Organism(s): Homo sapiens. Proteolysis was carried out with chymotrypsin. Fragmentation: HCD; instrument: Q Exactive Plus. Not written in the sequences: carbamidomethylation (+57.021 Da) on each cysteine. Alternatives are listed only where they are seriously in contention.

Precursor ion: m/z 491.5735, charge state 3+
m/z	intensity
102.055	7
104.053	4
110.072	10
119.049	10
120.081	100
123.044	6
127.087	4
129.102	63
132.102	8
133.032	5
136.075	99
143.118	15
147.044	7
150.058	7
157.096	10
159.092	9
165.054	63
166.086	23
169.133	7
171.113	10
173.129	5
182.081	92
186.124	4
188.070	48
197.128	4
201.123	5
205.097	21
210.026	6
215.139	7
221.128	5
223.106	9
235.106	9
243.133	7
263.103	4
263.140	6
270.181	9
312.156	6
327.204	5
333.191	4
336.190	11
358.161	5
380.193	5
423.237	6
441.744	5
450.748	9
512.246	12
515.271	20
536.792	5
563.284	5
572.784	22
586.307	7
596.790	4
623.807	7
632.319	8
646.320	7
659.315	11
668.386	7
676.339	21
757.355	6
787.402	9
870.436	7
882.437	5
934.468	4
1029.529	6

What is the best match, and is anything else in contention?
KGPNDFKLEDFY, 99%

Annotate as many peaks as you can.
imm. F 120.081, imm. Y 136.075, y1 182.081, b10^2 572.784, b9^2 515.271, b5 512.246, b6 659.315, int. DF-28 235.106, b8^2 450.748, b7 787.402, int. LE 243.133, imm. E 102.055, int. LE-28 215.139, b11^2 646.320, b9 1029.529, b8-18^2 441.744, int. LED 358.161, b4-17 380.193, int. DF 263.103, b2 186.124